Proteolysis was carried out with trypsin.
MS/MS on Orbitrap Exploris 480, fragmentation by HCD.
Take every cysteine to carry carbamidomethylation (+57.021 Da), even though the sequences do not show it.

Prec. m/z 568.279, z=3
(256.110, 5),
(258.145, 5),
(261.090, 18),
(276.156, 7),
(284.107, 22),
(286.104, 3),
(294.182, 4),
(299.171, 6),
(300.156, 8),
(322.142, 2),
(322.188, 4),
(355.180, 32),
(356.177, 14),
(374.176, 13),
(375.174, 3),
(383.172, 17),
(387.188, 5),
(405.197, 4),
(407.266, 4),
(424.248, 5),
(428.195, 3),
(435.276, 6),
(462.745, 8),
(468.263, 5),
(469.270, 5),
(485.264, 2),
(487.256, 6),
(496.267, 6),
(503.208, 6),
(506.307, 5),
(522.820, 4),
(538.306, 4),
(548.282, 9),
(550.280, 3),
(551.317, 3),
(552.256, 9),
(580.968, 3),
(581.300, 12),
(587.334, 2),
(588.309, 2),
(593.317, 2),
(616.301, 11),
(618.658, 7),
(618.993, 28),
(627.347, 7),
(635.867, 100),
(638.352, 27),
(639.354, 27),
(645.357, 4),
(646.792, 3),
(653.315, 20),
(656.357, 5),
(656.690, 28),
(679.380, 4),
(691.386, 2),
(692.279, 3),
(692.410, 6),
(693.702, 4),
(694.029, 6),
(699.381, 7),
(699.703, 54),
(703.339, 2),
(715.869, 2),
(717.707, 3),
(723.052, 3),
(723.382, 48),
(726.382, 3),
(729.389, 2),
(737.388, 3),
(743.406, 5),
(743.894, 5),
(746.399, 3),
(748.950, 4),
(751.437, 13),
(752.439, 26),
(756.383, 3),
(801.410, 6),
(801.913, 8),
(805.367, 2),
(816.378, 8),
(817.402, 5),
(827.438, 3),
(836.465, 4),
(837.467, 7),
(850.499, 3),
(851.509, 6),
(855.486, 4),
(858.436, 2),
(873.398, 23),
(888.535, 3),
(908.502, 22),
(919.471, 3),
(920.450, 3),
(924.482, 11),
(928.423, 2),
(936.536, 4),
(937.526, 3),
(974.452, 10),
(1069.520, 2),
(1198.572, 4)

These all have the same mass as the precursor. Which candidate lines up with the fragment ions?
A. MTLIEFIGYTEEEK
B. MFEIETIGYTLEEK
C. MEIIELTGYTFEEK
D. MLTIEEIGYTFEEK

C. How many b and y ions does each candidate match? 4 for A, 2 for B, 11 for C and 7 for D.

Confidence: 99%
Marked peaks: 258.145 = y2-H2O, 261.090 = b2, 276.156 = y2, 374.176 = b3, 387.188 = y3-H2O, 405.197 = y3, 428.195 = y7-H2O++, 487.256 = b4, 588.309 = a5, 616.301 = b5, 653.315 = y5, 729.389 = b6, 816.378 = y6, 873.398 = y7, 974.452 = y8, 1069.520 = y9-H2O, 1198.572 = y10-H2O